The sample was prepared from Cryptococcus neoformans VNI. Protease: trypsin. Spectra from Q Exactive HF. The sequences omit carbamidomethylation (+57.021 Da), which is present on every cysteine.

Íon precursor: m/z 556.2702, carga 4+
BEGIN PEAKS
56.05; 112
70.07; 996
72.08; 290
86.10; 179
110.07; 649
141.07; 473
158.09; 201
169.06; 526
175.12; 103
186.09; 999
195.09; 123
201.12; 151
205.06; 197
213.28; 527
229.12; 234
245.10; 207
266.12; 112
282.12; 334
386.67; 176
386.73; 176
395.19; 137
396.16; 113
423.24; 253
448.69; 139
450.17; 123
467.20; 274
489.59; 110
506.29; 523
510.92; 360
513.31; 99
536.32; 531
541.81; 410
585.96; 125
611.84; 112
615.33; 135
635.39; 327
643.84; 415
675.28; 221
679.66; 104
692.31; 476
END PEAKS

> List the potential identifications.
ANSGHPGAPM[Oxidation]GM[Oxidation]APAAHVLFTR 99%

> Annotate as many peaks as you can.
70.07: immonium P | 72.08: immonium V | 86.10: immonium L/I | 110.07: immonium H | 158.09: a(2)+ | 169.06: b(2)-NH3+ | 175.12: y(1)+ | 186.09: b(2)+ | 195.09: GH internal | 205.06: M[Oxidation]G internal | 245.10: PM[Oxidation] internal | 282.12: SGH internal | 386.67: b(9)-NH3++ | 386.73: y(6)++ | 395.19: b(9)++ | 396.16: NSGH internal | 423.24: y(3)+ | 450.17: b(5)-NH3+ | 467.20: b(5)+ | 506.29: y(9)++ | 510.92: y(14)+++ | 536.32: y(4)+ | 541.81: y(10)++ | 585.96: y(17)+++ | 611.84: y(12)-CH4SO++ | 615.33: y(11)++ | 635.39: y(5)+ | 643.84: y(12)++ | 675.28: b(8)-NH3+ | 679.66: y(20)+++ | 692.31: b(8)+